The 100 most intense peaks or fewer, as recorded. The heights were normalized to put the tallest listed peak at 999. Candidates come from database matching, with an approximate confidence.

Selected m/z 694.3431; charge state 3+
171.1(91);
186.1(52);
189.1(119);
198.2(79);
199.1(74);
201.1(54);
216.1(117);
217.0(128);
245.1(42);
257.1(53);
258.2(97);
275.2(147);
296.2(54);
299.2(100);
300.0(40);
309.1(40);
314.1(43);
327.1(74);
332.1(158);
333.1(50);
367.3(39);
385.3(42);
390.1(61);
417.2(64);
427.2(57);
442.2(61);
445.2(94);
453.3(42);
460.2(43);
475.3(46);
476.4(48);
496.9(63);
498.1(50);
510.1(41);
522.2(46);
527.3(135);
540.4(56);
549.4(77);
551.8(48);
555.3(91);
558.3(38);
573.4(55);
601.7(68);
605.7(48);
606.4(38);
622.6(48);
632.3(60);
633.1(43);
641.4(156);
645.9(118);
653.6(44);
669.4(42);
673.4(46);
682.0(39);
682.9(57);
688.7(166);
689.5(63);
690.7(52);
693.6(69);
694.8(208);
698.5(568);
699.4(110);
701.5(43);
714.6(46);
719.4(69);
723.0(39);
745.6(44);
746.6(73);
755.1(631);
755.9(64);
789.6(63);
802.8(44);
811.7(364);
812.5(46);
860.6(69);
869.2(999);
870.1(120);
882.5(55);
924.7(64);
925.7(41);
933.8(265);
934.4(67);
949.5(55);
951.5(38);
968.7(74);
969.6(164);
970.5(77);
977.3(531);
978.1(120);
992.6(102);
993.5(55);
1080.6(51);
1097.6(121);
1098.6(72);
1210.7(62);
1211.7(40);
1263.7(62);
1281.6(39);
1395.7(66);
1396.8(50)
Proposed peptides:
1. GASEDLINALQSYSNKDQK (confidence 99%)
Modified residues: none | Elemental formula: C87H141N25O34 | Theoretical neutral mass: 2080.0073 Da | Share of listed intensity explained: 54% | Backbone bonds with an ion: 15 of 18 | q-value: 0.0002 | Protein's organism: Ruminiclostridium cellulolyticum | Neutral mass: 2080.007 Da | Stretches of unproven order: G1-A2, N15-K16, Q18-K19
Peak identities: y15++ 869.2, y13++ 755.1, y12++ 698.5, y17++ 977.3, y14++ 811.7, y16++ 933.8, parent-H2O+++ 688.7, y8+ 969.6, y11++ 641.4, y2+ 275.2, y9+ 1097.6, b3+ 216.1, y2-NH3+ 258.2, b6-H2O+ 555.3, y9++ 549.4, y8+ iso1 970.5, b4-H2O+ 327.1, y9+ iso1 1098.6, y6+ 719.4, y12+ 1395.7, y10+ 1210.7, y3+ 390.1, y5+ 632.3, y7+ 882.5, b6+ 573.4, y12+ iso1 1396.8, b5+ 460.2, y10+ iso1 1211.7, y11+ 1281.6, y8-H2O+ 951.5

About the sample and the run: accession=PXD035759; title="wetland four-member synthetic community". Recorded for this sample: organism: Ruminiclostridium cellulolyticum + Desulfovibrio vulgaris + Methanospirillum hungatei + Methanosaeta concilii; strain: H10 + Hildenborough + JF-1 + GP6; material: cells (quad-culture cell pellet); medium: modified VM medium with 10 g/L cellulose. Cleaved with trypsin. The measurements used LTQ Orbitrap Elite as the mass spectrometer and HCD for fragmentation. The fragment scans are low resolution (about ±0.5 m/z).